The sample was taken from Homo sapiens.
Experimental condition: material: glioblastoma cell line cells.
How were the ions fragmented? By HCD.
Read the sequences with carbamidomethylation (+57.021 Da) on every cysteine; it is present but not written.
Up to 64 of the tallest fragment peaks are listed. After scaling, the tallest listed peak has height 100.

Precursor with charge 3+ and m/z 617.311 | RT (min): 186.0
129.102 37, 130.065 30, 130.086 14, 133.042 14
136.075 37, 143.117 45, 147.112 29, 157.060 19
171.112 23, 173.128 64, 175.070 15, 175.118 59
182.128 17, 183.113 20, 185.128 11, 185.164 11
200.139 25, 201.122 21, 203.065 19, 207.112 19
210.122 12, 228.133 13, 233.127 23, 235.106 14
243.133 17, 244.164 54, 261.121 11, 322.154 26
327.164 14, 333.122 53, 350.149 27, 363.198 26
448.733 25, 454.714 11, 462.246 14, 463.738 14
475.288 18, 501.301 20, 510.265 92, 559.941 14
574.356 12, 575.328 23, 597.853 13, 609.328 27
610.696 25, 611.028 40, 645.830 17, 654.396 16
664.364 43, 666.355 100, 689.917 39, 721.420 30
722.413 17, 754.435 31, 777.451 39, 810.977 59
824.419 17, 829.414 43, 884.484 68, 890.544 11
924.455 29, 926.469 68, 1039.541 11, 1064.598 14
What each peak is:
| m/z | ion |
|---|---|
| 175.12 | y1+ +R |
| 363.20 | y3+ +ST |
| 510.27 | y4+ +F |
| 609.33 | y5+ +V |
| 666.36 | y6+ +G |
| 829.41 | y7+ +Y |
| 926.47 | y8+ +P |
| 463.74 | y8++ |
| 645.83 | y11++ +HNL |
| 203.07 | b2+ +SD |
| 924.46 | b8+ |
| 175.07 | a2+ |
| 462.25 | internal PIHN |
| 575.33 | internal PIHNL |
| 136.08 | Imm-Y |
Peptide call: SDFPIHNLPYGVFSTR
Probability: 0.99
Modified residues: none | Formula: C86H124N22O24 | Calculated mass: 1848.9159 Da | Explained intensity: 32% | Bond coverage: 9 of 15 | From protein: Fumarylacetoacetase (FAH, P16930) | Precursor neutral mass: 1848.911 Da | Stretches of unproven order: S1-D2, F3-I5, H6-L8, S14-T15